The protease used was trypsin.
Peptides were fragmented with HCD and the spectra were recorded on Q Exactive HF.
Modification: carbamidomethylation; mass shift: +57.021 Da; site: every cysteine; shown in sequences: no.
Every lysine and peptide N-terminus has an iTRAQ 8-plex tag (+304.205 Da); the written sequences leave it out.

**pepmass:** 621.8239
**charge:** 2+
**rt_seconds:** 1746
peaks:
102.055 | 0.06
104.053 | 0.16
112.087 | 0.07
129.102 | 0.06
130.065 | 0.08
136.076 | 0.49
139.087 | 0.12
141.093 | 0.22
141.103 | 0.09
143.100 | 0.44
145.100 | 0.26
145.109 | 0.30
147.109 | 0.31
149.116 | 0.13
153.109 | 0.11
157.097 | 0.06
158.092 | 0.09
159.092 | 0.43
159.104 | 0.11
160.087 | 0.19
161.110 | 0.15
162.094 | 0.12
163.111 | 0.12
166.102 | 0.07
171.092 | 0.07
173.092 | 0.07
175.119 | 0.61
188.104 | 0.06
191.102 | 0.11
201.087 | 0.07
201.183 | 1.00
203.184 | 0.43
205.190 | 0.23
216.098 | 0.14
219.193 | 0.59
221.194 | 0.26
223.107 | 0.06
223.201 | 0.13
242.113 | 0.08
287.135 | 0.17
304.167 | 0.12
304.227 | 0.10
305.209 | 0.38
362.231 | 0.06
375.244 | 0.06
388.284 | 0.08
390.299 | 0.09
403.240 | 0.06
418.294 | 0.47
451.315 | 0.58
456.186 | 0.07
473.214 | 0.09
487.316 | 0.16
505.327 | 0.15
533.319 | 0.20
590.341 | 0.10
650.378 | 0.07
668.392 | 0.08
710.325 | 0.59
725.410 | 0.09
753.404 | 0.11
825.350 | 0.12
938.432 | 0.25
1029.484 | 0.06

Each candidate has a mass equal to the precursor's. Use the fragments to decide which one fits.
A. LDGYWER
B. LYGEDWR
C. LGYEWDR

Answer: A (LDGYWER). Series b and y, matched ions: 7 for A, 3 for B and 3 for C.

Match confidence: near certain
Identified fragments:
ion	m/z
y1 +R	175.119
y5	710.325
y6 +D	825.350
b1 +L	418.294
b2 +D	533.319
b3 +G	590.341
b4 +Y	753.404
y1-17	158.092
y2-17	287.135
y3-17	473.214
a1	390.299
a2	505.327
a4	725.410
immonium E	102.055
immonium R-17	112.087
immonium Y	136.076
immonium W	159.092
cleaved tag	305.209